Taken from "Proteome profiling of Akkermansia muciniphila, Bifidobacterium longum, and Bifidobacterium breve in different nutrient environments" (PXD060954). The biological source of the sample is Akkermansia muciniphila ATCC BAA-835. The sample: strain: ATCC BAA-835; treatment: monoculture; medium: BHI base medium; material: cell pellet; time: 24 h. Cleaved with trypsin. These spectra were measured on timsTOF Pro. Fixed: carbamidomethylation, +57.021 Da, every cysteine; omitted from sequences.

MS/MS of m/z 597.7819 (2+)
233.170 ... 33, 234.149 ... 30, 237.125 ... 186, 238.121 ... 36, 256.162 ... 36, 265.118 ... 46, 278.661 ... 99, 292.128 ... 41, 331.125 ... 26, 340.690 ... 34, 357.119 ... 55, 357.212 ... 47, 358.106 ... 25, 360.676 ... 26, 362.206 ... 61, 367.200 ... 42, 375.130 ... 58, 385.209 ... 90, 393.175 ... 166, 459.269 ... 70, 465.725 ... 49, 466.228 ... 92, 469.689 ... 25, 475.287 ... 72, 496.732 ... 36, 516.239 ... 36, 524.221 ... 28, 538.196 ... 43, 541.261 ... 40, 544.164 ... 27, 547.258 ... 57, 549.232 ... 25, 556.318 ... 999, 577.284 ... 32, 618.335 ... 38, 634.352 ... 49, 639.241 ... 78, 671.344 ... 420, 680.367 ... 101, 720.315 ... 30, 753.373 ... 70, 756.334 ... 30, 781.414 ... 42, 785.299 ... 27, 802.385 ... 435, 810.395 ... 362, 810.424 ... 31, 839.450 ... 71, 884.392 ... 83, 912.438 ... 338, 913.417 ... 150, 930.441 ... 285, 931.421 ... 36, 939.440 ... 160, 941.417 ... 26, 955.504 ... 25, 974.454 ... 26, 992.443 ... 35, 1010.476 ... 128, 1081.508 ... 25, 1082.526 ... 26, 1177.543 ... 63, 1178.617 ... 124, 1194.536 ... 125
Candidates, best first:
  TYQMDPGNIR: secure, 99%
PTMs: none
Calculated mass: 1193.5499 Da
Intensity explained: 57%
Taxon: Akkermansia muciniphila
Observed mass: 1193.549 Da
Order not fixed by the main ion series: G7-R10
Fragment ions: a(2) (237.125), b(2) (265.118), y(5)++ (278.661), internal-YQ (292.128), internal-QMD (375.130), b(3) (393.175), y(4) (459.269), y(8)++ (465.725), b(4) (524.221), internal-YQMD (538.196), y(9)++ (547.258), y(5) (556.318), b(5) (639.241), y(6) (671.344), y(7) (802.385), y(8)-H2O (912.438), y(8)-NH3 (913.417), y(8) (930.441)